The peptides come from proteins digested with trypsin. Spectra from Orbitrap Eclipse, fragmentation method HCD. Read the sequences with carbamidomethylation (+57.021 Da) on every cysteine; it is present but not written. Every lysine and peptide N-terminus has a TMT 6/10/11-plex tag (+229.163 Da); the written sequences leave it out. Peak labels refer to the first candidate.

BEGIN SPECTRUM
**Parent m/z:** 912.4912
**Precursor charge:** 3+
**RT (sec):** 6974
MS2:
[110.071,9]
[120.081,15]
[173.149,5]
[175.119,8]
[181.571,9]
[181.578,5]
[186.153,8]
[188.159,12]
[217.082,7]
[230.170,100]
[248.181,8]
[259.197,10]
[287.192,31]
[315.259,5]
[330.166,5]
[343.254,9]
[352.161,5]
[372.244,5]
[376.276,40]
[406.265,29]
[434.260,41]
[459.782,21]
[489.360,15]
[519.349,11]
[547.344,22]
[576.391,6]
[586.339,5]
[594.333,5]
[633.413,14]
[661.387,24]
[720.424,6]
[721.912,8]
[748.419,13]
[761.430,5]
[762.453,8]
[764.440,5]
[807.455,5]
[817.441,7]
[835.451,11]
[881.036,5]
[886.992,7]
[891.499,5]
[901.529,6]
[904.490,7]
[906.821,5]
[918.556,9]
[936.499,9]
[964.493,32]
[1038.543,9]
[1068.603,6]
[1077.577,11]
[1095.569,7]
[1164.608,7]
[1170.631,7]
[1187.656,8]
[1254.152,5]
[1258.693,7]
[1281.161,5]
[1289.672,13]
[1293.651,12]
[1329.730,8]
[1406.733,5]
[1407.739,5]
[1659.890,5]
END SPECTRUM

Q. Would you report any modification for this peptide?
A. No reportable modification.

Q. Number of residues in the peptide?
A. It contains 22 residues.

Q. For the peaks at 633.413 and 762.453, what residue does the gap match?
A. Spacing 129.040 -> glutamate (E), residue mass 129.043.

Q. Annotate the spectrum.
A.
mz,ion
376.28,y1
489.36,y2
576.39,y3
633.41,y4
762.45,y5
918.56,y6
459.78,y6++
1187.66,y9
594.33,y9++
1258.69,y10
1329.73,y11
721.91,y12++
287.19,b1
434.26,b2
547.34,b3
661.39,b4
748.42,b5
835.45,b6
964.49,b7
1077.58,b8
1164.61,b9
1293.65,b10
1406.73,b11
901.53,y6-NH3
1170.63,y9-NH3
817.44,b6-H2O
259.20,a1
406.27,a2
519.35,a3
720.42,a5
807.46,a6
936.50,a7
906.82,precursor-NH3+++
217.08,internal SE
330.17,internal SEL
120.08,imm(F)
230.17,intact tag
1407.74,b11 13C

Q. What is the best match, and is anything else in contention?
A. GFLNSSELSELAAGPDREGSLK (prob. 99%)

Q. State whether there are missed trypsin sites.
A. 1 missed, following R17.

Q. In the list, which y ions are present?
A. y1, y2, y3, y4, y5, y6, y9, y10, y11 and y12.

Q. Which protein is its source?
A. Elongation factor Ts, mitochondrial (Tsfm, Q9CZR8), residues 161 to 182.